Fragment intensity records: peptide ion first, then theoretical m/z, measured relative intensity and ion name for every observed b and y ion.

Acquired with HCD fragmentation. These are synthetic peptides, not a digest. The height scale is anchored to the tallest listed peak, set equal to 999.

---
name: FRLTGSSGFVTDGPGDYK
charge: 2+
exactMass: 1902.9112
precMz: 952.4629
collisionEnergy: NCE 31
msms:
  - [147.113, 120, "y1"]
  - [304.177, 50, "b2"]
  - [310.176, 829, "y2"]
  - [425.203, 60, "y3"]
  - [518.309, 50, "b4"]
  - [579.277, 170, "y5"]
  - [636.299, 999, "y6"]
  - [662.362, 20, "b6"]
  - [663.328, 20, "b13^2+"]
  - [749.394, 50, "b7"]
  - [751.326, 130, "y7"]
  - [797.878, 20, "b16^2+"]
  - [806.416, 20, "b8"]
  - [852.373, 210, "y8"]
  - [879.410, 20, "b17^2+"]
  - [951.442, 70, "y9"]
  - [1052.552, 290, "b10"]
  - [1153.600, 120, "b11"]
  - [1155.532, 20, "y11"]
  - [1242.564, 20, "y12"]
  - [1268.627, 959, "b12"]
  - [1325.648, 230, "b13"]
  - [1479.723, 20, "b15"]
  - [1487.665, 20, "y15"]
  - [1594.750, 450, "b16"]
  - [1757.813, 20, "b17"]

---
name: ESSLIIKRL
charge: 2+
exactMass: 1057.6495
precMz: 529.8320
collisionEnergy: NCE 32
msms:
  - [132.102, 40, "y1"]
  - [217.082, 579, "b2"]
  - [265.195, 20, "y4^2+"]
  - [288.203, 110, "y2"]
  - [304.114, 420, "b3"]
  - [321.737, 120, "y5^2+"]
  - [378.279, 130, "y6^2+"]
  - [416.298, 340, "y3"]
  - [417.198, 150, "b4"]
  - [421.795, 480, "y7^2+"]
  - [464.285, 70, "b8^2+"]
  - [529.382, 999, "y4"]
  - [642.466, 989, "y5"]
  - [755.550, 310, "y6"]
  - [842.582, 959, "y7"]

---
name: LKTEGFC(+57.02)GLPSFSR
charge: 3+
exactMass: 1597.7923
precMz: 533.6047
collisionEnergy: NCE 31
msms:
  - [175.119, 30, "y1"]
  - [242.186, 10, "b2"]
  - [297.156, 290, "y5^2+"]
  - [409.219, 60, "y3"]
  - [496.251, 160, "y4"]
  - [593.304, 999, "y5"]
  - [676.366, 40, "b6"]
  - [706.388, 20, "y6"]
  - [763.410, 50, "y7"]
  - [893.419, 170, "b8"]
  - [1006.503, 50, "b9"]

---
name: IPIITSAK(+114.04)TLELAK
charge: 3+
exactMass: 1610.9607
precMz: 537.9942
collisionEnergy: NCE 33
msms:
  - [147.113, 410, "y1"]
  - [211.144, 460, "b2"]
  - [218.150, 210, "y2"]
  - [324.228, 220, "b3"]
  - [331.234, 150, "y3"]
  - [437.312, 40, "b4"]
  - [458.777, 100, "y7^2+"]
  - [460.277, 170, "y4"]
  - [494.295, 170, "y8^2+"]
  - [537.811, 999, "y9^2+"]
  - [573.361, 210, "y5"]
  - [588.335, 170, "y10^2+"]
  - [644.877, 120, "y11^2+"]
  - [674.408, 529, "y6"]
  - [696.429, 50, "b7"]
  - [701.419, 60, "y12^2+"]
  - [749.946, 170, "y13^2+"]
  - [916.546, 40, "y7"]
  - [987.583, 60, "y8"]
  - [1074.615, 100, "y9"]
  - [1175.663, 160, "y10"]
  - [1288.747, 60, "y11"]

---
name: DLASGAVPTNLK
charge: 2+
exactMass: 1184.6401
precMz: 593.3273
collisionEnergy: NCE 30
msms:
  - [147.113, 70, "y1"]
  - [229.118, 689, "b2"]
  - [260.197, 20, "y2"]
  - [300.155, 210, "b3"]
  - [374.240, 40, "y3"]
  - [387.187, 40, "b4"]
  - [444.209, 20, "b5"]
  - [475.287, 20, "y4"]
  - [479.272, 20, "y10^2+"]
  - [515.246, 90, "b6"]
  - [572.340, 999, "y5"]
  - [614.314, 20, "b7"]
  - [671.409, 230, "y6"]
  - [742.446, 120, "y7"]
  - [799.467, 350, "y8"]
  - [886.499, 539, "y9"]
  - [957.536, 300, "y10"]

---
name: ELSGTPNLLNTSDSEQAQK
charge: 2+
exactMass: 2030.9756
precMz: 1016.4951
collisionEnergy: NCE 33
msms:
  - [147.113, 100, "y1"]
  - [243.134, 180, "b2"]
  - [275.171, 120, "y2"]
  - [330.166, 40, "b3"]
  - [346.208, 260, "y3"]
  - [387.187, 60, "b4"]
  - [474.267, 200, "y4"]
  - [488.235, 150, "b5"]
  - [585.288, 10, "b6"]
  - [603.310, 90, "y5"]
  - [690.342, 370, "y6"]
  - [699.331, 20, "b7"]
  - [772.881, 689, "y14^2+"]
  - [805.369, 210, "y7"]
  - [812.415, 60, "b8"]
  - [823.405, 50, "y15^2+"]
  - [892.401, 480, "y8"]
  - [925.499, 20, "b9"]
  - [993.448, 500, "y9"]
  - [1107.491, 999, "y10"]
  - [1220.575, 619, "y11"]
  - [1333.659, 200, "y12"]
  - [1447.702, 100, "y13"]
  - [1544.755, 639, "y14"]

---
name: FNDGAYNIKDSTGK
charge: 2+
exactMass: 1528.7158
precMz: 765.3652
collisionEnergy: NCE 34
msms:
  - [147.113, 46, "y1"]
  - [262.119, 999, "b2"]
  - [377.146, 482, "b3"]
  - [392.214, 69, "y4"]
  - [434.167, 138, "b4"]
  - [505.204, 126, "b5"]
  - [507.241, 80, "y5"]
  - [513.267, 46, "y9^2+"]
  - [577.296, 299, "y11^2+"]
  - [634.810, 207, "y12^2+"]
  - [691.831, 241, "y13^2+"]
  - [1025.526, 471, "y9"]
  - [1096.563, 195, "y10"]
  - [1153.585, 482, "y11"]
  - [1268.612, 459, "y12"]
  - [1382.655, 92, "y13"]

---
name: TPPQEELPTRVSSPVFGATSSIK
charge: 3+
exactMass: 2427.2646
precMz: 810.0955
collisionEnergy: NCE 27
msms:
  - [147.113, 10, "y1"]
  - [199.108, 150, "b2"]
  - [296.160, 10, "b3"]
  - [424.219, 10, "b4"]
  - [503.782, 20, "y10^2+"]
  - [553.262, 20, "b5"]
  - [663.367, 20, "y7"]
  - [711.865, 20, "b13^2+"]
  - [795.388, 30, "b7"]
  - [809.925, 60, "b15^2+"]
  - [810.436, 999, "y8"]
  - [817.449, 100, "y16^2+"]
  - [873.991, 50, "y17^2+"]
  - [938.512, 60, "y18^2+"]
  - [1003.034, 70, "y19^2+"]
  - [1006.557, 30, "y10"]
  - [1067.063, 50, "y20^2+"]
  - [1115.589, 559, "y21^2+"]
  - [1180.621, 10, "y12"]

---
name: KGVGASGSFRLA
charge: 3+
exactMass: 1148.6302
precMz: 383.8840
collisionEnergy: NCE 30
msms:
  - [186.124, 20, "b2"]
  - [203.139, 50, "y2"]
  - [250.645, 20, "b6^2+"]
  - [253.658, 80, "y4^2+"]
  - [285.192, 70, "b3"]
  - [297.174, 110, "y5^2+"]
  - [322.672, 10, "b8^2+"]
  - [325.685, 10, "y6^2+"]
  - [342.214, 460, "b4"]
  - [359.240, 440, "y3"]
  - [413.251, 659, "b5"]
  - [474.257, 90, "b10^2+"]
  - [500.283, 140, "b6"]
  - [506.309, 999, "y4"]
  - [530.799, 10, "b11^2+"]
  - [557.304, 210, "b7"]
  - [593.341, 579, "y5"]
  - [644.336, 40, "b8"]
  - [650.362, 500, "y6"]
  - [737.394, 70, "y7"]